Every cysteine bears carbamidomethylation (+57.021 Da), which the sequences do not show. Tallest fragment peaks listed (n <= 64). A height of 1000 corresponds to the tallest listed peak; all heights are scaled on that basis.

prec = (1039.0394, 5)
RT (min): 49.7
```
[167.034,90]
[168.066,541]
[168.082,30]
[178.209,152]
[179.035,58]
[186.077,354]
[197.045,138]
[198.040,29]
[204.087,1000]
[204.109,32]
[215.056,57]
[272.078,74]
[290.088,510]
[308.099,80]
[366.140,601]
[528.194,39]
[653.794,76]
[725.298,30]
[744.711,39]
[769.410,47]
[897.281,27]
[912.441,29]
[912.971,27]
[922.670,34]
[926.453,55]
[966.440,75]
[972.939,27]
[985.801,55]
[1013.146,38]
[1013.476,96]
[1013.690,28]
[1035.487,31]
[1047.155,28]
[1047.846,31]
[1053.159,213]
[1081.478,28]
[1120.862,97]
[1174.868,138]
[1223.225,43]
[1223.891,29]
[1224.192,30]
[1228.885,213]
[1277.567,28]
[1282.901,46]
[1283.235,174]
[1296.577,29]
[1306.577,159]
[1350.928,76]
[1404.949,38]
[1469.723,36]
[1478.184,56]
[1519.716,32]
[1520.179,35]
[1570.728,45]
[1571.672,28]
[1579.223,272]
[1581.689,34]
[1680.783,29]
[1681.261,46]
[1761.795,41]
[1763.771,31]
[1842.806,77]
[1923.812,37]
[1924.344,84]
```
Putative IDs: {"SRYPHKPEINSTTHPGADLQENFCR plus an N-glycan of composition HexNAc4Hex5NeuGc2 (+2236.762 Da), site not determined": 0.90}
Observed mass: 5190.161 Da
Fragment assignments: 168.082 = y2++, 725.298 = y5, 966.440 = y7, 1081.478 = y8, 1306.577 = y11, 653.794 = y11++, 204.109 = b3++, 769.410 = b6, 168.066 = HexNAc-2H2O, 186.077 = HexNAc-H2O, 204.087 = HexNAc, 290.088 = NeuGc-H2O, 308.099 = NeuGc, 366.140 = HexHexNAc, 528.194 = Hex2HexNAc, 1053.159 = Y1+++, 1120.862 = Y2+++, 1174.868 = Y3+++, 1228.885 = Y4+++, 1282.901 = Y5+++, 1579.223 = Y1++, 1680.783 = Y2++, 1761.795 = Y3++, 1842.806 = Y4++, 1283.235 = Y5+++ 13C

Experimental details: Species sampled: Macaca mulatta. Experimental condition: material: depleted plasma; health: cortical injury of primary motor cortex; time: 14 days after injury (before second infusion). Digestion enzyme: trypsin. Spectra were acquired by HCD fragmentation; the instrument was Orbitrap Fusion Lumos.